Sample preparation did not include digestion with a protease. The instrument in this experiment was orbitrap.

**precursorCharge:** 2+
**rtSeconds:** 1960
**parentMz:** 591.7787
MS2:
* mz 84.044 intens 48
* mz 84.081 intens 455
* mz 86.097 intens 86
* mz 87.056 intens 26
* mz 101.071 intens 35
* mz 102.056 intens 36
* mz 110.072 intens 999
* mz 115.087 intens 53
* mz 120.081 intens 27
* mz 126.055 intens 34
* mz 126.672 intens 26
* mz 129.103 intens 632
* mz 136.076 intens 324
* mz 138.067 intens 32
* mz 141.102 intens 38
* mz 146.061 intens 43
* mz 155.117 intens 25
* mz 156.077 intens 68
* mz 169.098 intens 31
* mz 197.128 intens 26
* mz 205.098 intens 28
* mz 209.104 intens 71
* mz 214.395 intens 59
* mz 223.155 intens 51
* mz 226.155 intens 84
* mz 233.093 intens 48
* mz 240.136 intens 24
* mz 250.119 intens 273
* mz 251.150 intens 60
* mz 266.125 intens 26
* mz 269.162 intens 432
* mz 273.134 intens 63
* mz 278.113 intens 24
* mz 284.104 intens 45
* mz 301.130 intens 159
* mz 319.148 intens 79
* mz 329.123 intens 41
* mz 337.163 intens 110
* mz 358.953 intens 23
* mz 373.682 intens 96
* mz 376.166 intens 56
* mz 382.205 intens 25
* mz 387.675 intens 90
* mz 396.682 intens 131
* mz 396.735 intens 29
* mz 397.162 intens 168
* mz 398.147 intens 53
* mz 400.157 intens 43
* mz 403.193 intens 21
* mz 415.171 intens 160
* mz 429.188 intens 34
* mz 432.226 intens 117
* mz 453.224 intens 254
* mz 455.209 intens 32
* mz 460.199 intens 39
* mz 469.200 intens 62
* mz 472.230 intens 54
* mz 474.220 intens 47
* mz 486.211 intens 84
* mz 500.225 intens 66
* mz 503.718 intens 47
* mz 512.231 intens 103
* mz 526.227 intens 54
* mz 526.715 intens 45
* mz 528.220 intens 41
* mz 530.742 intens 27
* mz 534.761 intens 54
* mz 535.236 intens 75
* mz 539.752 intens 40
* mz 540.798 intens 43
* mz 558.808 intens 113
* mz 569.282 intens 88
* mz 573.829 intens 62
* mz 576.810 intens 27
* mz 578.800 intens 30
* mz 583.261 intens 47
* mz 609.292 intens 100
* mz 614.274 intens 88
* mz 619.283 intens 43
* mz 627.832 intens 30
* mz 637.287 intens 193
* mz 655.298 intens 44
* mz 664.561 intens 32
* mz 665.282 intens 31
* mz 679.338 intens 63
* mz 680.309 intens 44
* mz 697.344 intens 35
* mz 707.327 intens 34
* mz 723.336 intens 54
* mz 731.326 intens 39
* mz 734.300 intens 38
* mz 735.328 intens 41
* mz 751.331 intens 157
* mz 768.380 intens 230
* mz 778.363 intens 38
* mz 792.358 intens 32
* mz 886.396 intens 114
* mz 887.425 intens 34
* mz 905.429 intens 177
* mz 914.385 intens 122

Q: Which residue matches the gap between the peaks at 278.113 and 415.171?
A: The gap equals 137.058 and corresponds to histidine (H), which has a residue mass of 137.059.

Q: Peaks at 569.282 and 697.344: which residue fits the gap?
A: The gap equals 128.062 and corresponds to glutamine (Q), which has a residue mass of 128.059.

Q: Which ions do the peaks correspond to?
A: [(269.162, "y(2) +HL"), (432.226, "y(3) +Y"), (569.282, "y(4) +H"), (697.344, "y(5) +Q"), (768.380, "y(6) +A"), (905.429, "y(7) +H"), (453.224, "y(7)++"), (534.761, "y(8)++ +Y"), (278.113, "b(2) +NY"), (415.171, "b(3) +H"), (486.211, "b(4) +A"), (614.274, "b(5) +Q"), (751.331, "b(6) +H"), (376.166, "b(6)++"), (914.385, "b(7) +Y"), (526.227, "b(8)++ +H"), (251.150, "y(2)-H2O"), (680.309, "y(5)-NH3"), (397.162, "b(3)-H2O"), (398.147, "b(3)-NH3"), (734.300, "b(6)-NH3"), (87.056, "a(1)"), (250.119, "a(2)"), (723.336, "a(6)"), (886.396, "a(7)"), (583.261, "prec-NH3++"), (209.104, "int. HA"), (266.125, "int. QH"), (273.134, "int. YH-CO"), (301.130, "int. YH"), (337.163, "int. HAQ"), (429.188, "int. QHY"), (474.220, "int. HAQH"), (500.225, "int. YHAQ"), (84.044, "Q-NH3 immonium"), (86.097, "L/I immonium"), (101.071, "Q immonium"), (110.072, "H immonium"), (136.076, "Y immonium")]

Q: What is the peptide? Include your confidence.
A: NYHAQHYHL (high)

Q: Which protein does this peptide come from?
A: Mitochondrial outer membrane protein SLC25A46 (SLC25A46, Q96AG3), residues 130 to 138.

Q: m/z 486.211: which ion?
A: m/z 486.211 is assigned as b(4), that is, the first 4 residues (NYHA), charge 1+.